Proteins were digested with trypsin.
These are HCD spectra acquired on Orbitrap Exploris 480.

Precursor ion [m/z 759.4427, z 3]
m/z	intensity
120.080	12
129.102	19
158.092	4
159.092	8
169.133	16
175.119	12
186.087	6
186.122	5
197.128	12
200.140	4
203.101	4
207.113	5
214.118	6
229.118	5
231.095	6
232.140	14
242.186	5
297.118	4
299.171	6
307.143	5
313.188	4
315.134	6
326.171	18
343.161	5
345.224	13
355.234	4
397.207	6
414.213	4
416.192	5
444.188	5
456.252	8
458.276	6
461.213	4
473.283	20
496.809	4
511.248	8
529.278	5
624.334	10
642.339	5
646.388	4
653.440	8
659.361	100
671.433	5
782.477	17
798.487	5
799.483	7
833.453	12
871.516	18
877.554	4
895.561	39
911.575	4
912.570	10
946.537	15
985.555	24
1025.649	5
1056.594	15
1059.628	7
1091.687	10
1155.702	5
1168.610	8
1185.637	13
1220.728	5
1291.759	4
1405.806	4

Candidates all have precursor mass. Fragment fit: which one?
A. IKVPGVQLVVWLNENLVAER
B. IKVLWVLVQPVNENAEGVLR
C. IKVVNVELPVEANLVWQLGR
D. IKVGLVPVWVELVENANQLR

C

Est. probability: 0.98
Labelled peaks: y(1)-NH3 158.09; imm(W) 159.09; internal-PV-CO 169.13; y(1) 175.12; internal-AN 186.09; internal-VN-CO 186.12; internal-PV 197.13; internal-VN 214.12; internal-VE 229.12; y(2) 232.14; b(2) 242.19; internal-ANL 299.17; internal-VVN 313.19; internal-PVE 326.17; internal-NVE 343.16; y(3) 345.22; internal-PVEA 397.21; internal-VWQ 414.21; y(4)-NH3 456.25; y(4) 473.28; b(9)++ 496.81; internal-PVEAN 511.25; internal-PVEANL 624.33; y(5)-NH3 642.34; b(12)++ 646.39; b(6) 653.44; y(5) 659.36; b(7) 782.48; y(7) 871.52; b(8)-H2O 877.55; b(8) 895.56; y(8) 985.56; y(9) 1056.59; b(10) 1091.69; y(10)-NH3 1168.61; y(10) 1185.64; b(11) 1220.73; b(12) 1291.76; b(13) 1405.81
Likely also present: FGANAILGVSLAVC[+57.0215]K (2+, m/z 760.42): y(2) 307.14; b(5) 461.21; y(8) 833.45; y(9) 946.54; y(10) 1059.63